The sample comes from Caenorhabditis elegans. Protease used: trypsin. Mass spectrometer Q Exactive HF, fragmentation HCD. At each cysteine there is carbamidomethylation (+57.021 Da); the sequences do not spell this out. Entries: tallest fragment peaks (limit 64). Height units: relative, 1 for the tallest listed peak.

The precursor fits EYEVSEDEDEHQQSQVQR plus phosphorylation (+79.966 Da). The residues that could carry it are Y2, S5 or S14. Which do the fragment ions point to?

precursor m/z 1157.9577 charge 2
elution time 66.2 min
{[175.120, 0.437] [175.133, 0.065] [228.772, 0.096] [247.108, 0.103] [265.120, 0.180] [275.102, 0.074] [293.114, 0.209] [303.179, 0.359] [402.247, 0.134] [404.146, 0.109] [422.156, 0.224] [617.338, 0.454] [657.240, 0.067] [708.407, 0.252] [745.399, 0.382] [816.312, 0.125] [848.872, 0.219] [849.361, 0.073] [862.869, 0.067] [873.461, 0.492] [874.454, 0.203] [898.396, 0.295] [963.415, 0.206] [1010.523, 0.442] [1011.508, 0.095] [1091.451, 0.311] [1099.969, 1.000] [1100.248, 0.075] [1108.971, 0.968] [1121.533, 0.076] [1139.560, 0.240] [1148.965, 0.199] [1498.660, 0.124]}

ion(s): b2 at 293.114 and b3 at 422.156 | fits: S5 | does not fit: Y2. Supporting ion data: y5 at 617.338, y7 at 873.461 and y8 at 1010.523. Fit: S5, not S14. The peptide is EYEVS[+79.9663]EDEDEHQQSQVQR, with the modification on S5.

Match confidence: 0.99
Fragment ions: 175.120 -> y1 | 303.179 -> y2 | 402.247 -> y3 | 617.338 -> y5 | 745.399 -> y6 | 873.461 -> y7 | 1010.523 -> y8 | 1139.560 -> y9 | 1498.660 -> y12 | 293.114 -> b2 | 422.156 -> b3 | 848.872 -> y14-H3PO4^2+ | 898.396 -> y15-H3PO4^2+ | 275.102 -> b2-H2O | 404.146 -> b3-H2O | 265.120 -> a2 | 1108.971 -> p-H3PO4^2+ | 1148.965 -> p-H2O^2+